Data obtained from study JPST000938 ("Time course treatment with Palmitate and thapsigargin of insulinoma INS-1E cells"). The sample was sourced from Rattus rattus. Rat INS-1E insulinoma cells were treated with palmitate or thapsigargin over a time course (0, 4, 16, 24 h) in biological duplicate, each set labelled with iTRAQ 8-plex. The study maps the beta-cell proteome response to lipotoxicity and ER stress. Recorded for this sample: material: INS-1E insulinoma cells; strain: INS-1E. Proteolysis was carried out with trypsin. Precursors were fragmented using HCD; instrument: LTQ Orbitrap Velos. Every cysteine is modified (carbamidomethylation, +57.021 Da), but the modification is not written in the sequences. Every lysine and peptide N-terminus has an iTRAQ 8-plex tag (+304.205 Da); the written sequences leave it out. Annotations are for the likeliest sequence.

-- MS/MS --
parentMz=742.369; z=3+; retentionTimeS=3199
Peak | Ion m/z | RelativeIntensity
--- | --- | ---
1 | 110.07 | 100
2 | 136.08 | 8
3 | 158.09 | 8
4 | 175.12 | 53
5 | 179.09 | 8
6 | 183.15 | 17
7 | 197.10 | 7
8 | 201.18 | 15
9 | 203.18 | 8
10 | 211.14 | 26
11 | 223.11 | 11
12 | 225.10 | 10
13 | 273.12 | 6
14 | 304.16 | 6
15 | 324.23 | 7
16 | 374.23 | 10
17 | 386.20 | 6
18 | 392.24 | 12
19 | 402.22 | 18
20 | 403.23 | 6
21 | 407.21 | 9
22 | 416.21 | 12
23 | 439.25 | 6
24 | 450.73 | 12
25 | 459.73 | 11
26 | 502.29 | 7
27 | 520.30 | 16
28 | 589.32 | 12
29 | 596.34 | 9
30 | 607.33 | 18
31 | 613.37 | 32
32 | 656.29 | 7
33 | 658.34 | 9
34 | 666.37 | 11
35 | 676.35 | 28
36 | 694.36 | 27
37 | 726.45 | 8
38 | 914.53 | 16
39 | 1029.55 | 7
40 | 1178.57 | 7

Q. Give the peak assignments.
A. y1+ +R (175.12), y3+ +ID (403.23), y5+ +PL (613.37), y6+ +L (726.45), y8+ +ST (914.53), y9+ +D (1029.55), b1+ +S (392.24), b2+ +Q (520.30), b3+ +S (607.33), b4+ +S (694.36), b5++ +H (416.21), b6++ +S (459.73), b9++ +YDD (656.29), y1-NH3+ (158.09), y2-NH3+ (273.12), y3-NH3+ (386.20), y5-NH3+ (596.34), b2-H2O+ (502.29), b3-H2O+ (589.32), b4-H2O+ (676.35), b5-H2O++ (407.21), b6-H2O++ (450.73), a4+ (666.37), int. LP-CO (183.15), int. SH-CO (197.10), int. LP (211.14), int. SH (225.10), int. LPL (324.23), int. PLID (439.25), imm(H) (110.07), imm(Y) (136.08)

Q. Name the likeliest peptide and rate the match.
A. {"SQSSHSYDDSTLPLIDR": "secure, 99%"}